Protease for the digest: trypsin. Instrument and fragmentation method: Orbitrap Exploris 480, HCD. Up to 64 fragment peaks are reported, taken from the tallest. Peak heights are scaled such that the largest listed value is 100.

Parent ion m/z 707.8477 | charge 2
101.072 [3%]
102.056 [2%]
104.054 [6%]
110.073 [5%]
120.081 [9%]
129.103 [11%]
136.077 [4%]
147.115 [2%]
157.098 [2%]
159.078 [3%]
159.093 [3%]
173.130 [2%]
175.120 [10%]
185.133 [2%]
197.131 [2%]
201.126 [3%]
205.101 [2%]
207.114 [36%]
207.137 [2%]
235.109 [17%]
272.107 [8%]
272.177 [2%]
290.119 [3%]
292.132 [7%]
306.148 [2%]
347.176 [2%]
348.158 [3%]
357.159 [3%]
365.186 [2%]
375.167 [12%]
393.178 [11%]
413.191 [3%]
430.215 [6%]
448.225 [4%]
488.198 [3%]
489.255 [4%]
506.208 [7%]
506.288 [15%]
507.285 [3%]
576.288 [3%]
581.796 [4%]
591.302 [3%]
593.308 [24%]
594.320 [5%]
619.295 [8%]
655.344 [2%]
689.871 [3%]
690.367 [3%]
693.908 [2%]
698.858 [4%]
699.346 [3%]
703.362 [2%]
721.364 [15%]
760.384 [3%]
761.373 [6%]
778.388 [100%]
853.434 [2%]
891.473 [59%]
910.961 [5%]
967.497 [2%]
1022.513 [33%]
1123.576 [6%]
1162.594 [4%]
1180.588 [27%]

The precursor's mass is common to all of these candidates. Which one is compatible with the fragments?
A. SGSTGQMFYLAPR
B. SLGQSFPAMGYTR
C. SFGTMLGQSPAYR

Option: C; peptide: SFGTMLGQSPAYR.

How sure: 99%
Fragment assignments: y1+ = 175.12, y5+ = 593.31, y6+ = 721.36, y7+ = 778.39, y8+ = 891.47, y9+ = 1022.51, y10+ = 1123.58, y11+ = 1180.59, b2+ = 235.11, b3+ = 292.13, b4+ = 393.18, y4-NH3+ = 489.26, y5-NH3+ = 576.29, y6-H2O+ = 703.36, y7-H2O+ = 760.38, y11-H2O++ = 581.80, b4-H2O+ = 375.17, b5-H2O+ = 506.21, b6-H2O+ = 619.30, a2+ = 207.11, a4+ = 365.19, int(GT) = 159.08, int(GTM-H2O) = 272.11, int(GTM) = 290.12, int(FGT) = 306.15, int(MLGQ) = 430.22, Q immonium = 101.07, M immonium = 104.05, F immonium = 120.08, Y immonium = 136.08